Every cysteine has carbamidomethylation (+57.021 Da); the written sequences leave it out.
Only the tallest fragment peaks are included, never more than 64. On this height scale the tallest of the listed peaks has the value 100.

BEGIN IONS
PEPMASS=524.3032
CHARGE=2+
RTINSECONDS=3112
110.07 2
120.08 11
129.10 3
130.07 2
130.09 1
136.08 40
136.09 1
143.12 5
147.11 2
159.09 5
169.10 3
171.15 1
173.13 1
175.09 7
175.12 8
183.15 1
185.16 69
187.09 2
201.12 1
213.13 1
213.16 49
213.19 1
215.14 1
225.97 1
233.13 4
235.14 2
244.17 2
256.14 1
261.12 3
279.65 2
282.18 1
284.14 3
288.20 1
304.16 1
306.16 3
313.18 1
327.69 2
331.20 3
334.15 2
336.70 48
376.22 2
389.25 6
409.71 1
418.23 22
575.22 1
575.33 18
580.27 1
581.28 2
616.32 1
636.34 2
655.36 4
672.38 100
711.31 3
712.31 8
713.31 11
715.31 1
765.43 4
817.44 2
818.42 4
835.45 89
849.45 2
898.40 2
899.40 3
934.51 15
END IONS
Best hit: IVYPWTLR [99%]
Modifications: none; Elemental formula: C52H78N12O11; Calculated monoisotopic mass: 1046.5913 Da; Precursor mass error: +0.5 ppm; Bonds covered: 7 of 7; Order not shown by the fragments: none
Peak annotations: 672.38 (y5), 835.45 (y6), 185.16 (a2), 213.16 (b2), 336.70 (y5++), 136.08 (imm Y), 418.23 (y6++), 575.33 (y4), 934.51 (y7), 175.12 (y1), 389.25 (y3), 159.09 (imm W), 233.13 (internal YP-CO), 818.42 (y6-NH3), 655.36 (y5-NH3), 261.12 (internal YP), 284.14 (internal PW), 817.44 (y6-H2O), 376.22 (b3), 327.69 (y5-H2O++), 279.65 (y4-NH3++), 256.14 (internal PW-CO), 215.14 (internal TL), 409.71 (y6-NH3++), 288.20 (y2)

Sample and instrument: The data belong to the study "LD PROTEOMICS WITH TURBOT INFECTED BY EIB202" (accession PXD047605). Source organism: Scophthalmus maximus. Conditions of this sample: material: liver lipid droplets; time: 48 hours post-injection; treatment: PBS injection (control). Protein digestion was performed with trypsin. Data were collected with HCD fragmentation on Q Exactive HF.